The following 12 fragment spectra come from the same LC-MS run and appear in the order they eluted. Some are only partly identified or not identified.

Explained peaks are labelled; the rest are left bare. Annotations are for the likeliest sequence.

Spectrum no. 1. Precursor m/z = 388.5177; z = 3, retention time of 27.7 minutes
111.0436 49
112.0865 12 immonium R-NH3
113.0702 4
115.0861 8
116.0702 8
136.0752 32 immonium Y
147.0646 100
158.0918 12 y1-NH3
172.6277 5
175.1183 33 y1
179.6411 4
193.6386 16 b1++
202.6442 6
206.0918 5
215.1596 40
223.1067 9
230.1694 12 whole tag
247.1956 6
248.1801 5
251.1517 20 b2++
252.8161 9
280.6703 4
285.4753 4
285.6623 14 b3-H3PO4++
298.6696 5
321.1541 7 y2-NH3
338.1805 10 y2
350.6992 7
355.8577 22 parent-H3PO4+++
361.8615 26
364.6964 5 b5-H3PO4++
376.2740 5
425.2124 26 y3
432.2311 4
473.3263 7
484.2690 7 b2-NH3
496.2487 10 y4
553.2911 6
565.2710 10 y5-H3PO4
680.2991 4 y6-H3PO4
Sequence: [TMT6plex]-RDS[Phospho]ASYR
Estimated probability: 0.90
Formula: C42[13C]4H76N14[15N]O18P | Protein match: Probable ATP-dependent RNA helicase DDX17 (DDX17, Q92841)

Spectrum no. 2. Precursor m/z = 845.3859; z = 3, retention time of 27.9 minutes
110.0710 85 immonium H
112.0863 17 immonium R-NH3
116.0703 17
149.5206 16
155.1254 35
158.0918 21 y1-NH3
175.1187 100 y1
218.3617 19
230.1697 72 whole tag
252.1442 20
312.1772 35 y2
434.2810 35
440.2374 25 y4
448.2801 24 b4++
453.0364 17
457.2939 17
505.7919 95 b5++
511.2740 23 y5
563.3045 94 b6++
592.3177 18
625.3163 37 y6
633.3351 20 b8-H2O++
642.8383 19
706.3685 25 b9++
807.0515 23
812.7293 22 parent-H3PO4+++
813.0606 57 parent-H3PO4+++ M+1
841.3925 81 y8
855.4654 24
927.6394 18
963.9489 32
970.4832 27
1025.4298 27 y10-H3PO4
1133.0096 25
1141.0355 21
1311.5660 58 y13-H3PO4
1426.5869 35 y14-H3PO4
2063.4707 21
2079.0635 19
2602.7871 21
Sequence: [TMT6plex]-GNK[TMT6plex]HDDGTQS[Phospho]DSENAGAHR
Estimated probability: 0.60
Not ruled out: [TMT6plex]-GNK[TMT6plex]HDDGT[Phospho]QSDSENAGAHR - 0.35
The site of the modification is ambiguous.
Protein match: Centrosomal protein of 170 kDa (CEP170, Q5SW79)

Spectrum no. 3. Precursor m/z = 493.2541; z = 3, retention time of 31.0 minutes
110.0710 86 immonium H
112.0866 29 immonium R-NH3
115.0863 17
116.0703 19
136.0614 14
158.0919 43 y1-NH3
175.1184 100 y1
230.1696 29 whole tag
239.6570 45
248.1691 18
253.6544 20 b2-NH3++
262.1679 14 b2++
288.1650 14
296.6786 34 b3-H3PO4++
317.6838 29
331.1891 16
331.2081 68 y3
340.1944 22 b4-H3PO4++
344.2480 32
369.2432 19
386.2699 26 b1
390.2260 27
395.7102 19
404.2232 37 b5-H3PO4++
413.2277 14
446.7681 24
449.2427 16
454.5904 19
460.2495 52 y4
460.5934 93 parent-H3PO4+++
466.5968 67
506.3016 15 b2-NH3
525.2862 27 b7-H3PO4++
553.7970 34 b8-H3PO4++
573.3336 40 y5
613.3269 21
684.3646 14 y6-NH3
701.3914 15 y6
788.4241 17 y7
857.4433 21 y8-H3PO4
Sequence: [TMT6plex]-RHS[Phospho]SQIEGVR
Estimated probability: 0.90
Not ruled out: [TMT6plex]-RHSS[Phospho]QIEGVR - 0.05
The site of the modification is ambiguous.
Formula: C55[13C]4H102N20[15N]O21P | Protein match: Bromodomain and WD repeat-containing protein 3 (BRWD3, Q6RI45)

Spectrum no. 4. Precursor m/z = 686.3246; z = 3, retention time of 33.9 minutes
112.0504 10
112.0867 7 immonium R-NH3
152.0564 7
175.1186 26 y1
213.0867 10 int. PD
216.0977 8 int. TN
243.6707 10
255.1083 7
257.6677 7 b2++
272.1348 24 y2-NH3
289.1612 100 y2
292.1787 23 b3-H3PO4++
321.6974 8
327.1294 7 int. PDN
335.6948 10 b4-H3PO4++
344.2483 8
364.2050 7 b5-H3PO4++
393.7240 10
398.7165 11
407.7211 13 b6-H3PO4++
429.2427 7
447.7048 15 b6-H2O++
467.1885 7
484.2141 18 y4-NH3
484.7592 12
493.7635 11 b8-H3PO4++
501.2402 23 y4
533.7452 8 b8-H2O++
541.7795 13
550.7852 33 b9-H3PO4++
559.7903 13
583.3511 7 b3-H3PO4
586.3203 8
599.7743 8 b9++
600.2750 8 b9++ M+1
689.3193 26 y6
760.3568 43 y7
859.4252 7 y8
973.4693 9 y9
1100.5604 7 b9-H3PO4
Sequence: [TMT6plex]-RQS[Phospho]SGSATNVASTPDNR
Estimated probability: 0.95
Formula: C75[13C]4H135N27[15N]O34P | Protein match: CLIP-associating protein 1 (CLASP1, Q7Z460)

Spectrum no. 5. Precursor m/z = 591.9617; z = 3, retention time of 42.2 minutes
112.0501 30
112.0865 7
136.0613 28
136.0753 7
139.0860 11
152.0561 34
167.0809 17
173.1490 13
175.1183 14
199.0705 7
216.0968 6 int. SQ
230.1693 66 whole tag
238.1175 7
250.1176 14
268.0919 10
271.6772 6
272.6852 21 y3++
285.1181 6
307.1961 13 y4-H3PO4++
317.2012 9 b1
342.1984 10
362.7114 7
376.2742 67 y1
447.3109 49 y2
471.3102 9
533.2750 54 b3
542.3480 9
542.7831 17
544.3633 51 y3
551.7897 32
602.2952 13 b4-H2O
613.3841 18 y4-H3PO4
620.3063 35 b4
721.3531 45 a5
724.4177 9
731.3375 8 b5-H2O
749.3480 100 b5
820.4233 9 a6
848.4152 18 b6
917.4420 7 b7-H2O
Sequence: [TMT6plex]-STDSEVSQS[Phospho]PAK[TMT6plex]
Estimated probability: 0.98
Formula: C65[13C]8H123N16[15N]2O30P | Protein match: CCR4-NOT transcription complex subunit 3 (CNOT3, O75175)

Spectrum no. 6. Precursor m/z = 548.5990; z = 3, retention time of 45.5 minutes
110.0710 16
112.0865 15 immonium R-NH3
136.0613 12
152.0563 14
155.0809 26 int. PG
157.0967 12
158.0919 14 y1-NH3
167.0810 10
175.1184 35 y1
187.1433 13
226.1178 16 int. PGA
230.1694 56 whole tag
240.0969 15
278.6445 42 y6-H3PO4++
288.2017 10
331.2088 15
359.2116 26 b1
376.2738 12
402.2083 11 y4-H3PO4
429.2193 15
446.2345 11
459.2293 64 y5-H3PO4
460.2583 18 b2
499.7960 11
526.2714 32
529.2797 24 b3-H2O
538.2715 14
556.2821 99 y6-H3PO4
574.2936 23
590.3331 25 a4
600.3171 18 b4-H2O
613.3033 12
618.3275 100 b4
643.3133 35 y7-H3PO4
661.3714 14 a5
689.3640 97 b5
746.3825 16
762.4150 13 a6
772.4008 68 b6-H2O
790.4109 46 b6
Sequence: [TMT6plex]-ETSAATLSPGASS[Phospho]R
Estimated probability: 0.70
Not ruled out: [TMT6plex]-ETSAATLSPGAS[Phospho]SR - 0.25
The site of the modification is ambiguous.
Protein match: Testis-expressed protein 264 (TEX264, Q9Y6I9)

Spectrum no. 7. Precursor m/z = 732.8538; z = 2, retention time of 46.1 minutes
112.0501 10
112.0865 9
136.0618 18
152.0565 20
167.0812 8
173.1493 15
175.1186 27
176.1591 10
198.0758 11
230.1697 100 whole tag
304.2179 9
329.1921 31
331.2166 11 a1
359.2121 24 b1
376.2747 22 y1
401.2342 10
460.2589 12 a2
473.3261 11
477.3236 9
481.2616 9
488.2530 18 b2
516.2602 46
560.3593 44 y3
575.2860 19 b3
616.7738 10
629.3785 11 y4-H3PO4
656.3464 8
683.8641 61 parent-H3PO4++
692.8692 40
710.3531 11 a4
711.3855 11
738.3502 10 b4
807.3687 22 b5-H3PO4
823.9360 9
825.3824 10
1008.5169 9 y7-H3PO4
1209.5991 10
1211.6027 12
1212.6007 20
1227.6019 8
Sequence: [TMT6plex]-EESYS[Phospho]PSK[TMT6plex]
Estimated probability: 0.95
Formula: C55[13C]8H100N11[15N]2O24P | Protein match: Remodeling and spacing factor 1 (RSF1, Q96T23)

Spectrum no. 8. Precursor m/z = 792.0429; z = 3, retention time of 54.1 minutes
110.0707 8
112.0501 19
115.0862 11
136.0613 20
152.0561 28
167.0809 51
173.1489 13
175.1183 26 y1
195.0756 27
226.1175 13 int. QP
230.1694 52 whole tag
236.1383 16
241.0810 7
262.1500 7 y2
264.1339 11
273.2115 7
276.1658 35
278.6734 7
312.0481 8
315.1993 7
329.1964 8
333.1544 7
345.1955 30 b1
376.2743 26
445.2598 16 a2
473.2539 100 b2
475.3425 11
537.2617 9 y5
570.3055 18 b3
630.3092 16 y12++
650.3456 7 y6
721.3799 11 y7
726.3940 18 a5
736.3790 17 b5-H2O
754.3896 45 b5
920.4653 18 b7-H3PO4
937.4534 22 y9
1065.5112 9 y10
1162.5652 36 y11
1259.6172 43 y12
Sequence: [TMT6plex]-DQPPSPS[Phospho]PPPQSEALSSTSR
Estimated probability: 0.98
Formula: C94[13C]4H158N26[15N]O39P | Protein match: Vacuolar fusion protein MON1 homolog B (MON1B, Q7L1V2)

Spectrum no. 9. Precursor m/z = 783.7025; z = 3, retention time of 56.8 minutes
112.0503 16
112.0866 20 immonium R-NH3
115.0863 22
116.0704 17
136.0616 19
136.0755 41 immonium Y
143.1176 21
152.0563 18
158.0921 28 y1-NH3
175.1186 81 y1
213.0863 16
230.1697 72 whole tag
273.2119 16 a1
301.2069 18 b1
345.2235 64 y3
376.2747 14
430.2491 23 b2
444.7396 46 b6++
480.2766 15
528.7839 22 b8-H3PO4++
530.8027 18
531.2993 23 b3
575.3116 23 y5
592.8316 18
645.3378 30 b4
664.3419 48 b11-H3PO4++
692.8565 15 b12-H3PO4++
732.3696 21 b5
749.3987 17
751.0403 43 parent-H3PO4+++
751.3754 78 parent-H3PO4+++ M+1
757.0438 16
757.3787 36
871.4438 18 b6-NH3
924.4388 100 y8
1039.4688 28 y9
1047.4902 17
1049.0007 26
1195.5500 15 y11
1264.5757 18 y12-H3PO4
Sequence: [TMT6plex]-AETNSRVS[Phospho]GVDGYETEGIR
Estimated probability: 0.99
Formula: C91[13C]4H155N27[15N]O39P | Protein match: DNA replication licensing factor MCM6 (MCM6, Q14566)

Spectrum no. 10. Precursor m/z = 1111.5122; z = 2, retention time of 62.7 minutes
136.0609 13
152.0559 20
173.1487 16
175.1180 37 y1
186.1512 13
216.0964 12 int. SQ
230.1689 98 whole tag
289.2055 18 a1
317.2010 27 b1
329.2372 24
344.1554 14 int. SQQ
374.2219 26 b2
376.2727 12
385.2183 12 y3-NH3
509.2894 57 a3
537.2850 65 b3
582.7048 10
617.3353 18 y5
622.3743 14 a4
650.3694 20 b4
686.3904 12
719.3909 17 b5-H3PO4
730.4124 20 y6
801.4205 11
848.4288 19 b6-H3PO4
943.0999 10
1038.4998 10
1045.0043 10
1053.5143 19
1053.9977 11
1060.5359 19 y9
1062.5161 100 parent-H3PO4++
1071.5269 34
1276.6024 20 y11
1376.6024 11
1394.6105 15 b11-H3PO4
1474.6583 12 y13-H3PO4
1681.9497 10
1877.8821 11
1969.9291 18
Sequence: [TMT6plex]-SGYIS[Phospho]ESENSEISQQVR
Estimated probability: 0.98
Formula: C86[13C]4H146N24[15N]O38P | Protein match: ATPase family AAA domain-containing protein 5 (ATAD5, Q96QE3)

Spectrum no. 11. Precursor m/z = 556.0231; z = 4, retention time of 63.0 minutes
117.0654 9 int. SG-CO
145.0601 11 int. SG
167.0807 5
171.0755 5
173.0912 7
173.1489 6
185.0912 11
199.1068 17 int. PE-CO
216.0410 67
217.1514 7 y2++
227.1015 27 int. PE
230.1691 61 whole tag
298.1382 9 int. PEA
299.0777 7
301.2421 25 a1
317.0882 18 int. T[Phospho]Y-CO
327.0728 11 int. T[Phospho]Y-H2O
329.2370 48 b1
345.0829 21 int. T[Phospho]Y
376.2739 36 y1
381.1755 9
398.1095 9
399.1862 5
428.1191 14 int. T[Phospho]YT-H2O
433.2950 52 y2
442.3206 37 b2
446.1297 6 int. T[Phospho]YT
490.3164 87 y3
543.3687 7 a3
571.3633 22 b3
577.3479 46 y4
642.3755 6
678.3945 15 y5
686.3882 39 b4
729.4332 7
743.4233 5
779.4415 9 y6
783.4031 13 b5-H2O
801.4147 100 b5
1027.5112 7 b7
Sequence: [TMT6plex]-VLEDDPEAT[Phospho]YTTSGGK[TMT6plex]
Estimated probability: 0.85
Not ruled out: [TMT6plex]-VLEDDPEATY[Phospho]TTSGGK[TMT6plex] - 0.10; [TMT6plex]-VLEDDPEATYT[Phospho]TSGGK[TMT6plex] - 0.05
The site of the modification is ambiguous.
Formula: C87[13C]8H152N19[15N]2O37P | Protein match: Ephrin type-A receptor 2 (EPHA2, P29317)

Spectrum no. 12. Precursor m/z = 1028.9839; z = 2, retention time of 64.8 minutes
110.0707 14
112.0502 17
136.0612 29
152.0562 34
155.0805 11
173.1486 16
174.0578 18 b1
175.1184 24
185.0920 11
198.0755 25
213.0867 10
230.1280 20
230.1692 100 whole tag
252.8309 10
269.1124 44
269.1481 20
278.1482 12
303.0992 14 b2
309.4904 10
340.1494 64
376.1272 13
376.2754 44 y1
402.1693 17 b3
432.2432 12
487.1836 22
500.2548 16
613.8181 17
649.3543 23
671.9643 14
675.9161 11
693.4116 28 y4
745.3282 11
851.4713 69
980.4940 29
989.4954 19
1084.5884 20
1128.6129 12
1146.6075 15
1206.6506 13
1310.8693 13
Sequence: [Acetyl]-MEVEAAEARS[Phospho]PAPGYK[TMT6plex]
Estimated probability: 0.90
Formula: C83[13C]4H139N21[15N]O31PS | Protein match: Zinc finger protein 668 (ZNF668, Q96K58)

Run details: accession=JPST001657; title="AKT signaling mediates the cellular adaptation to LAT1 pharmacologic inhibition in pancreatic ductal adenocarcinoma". Source species: Homo sapiens. Protease for the digest: trypsin. Analysis was carried out on Q Exactive.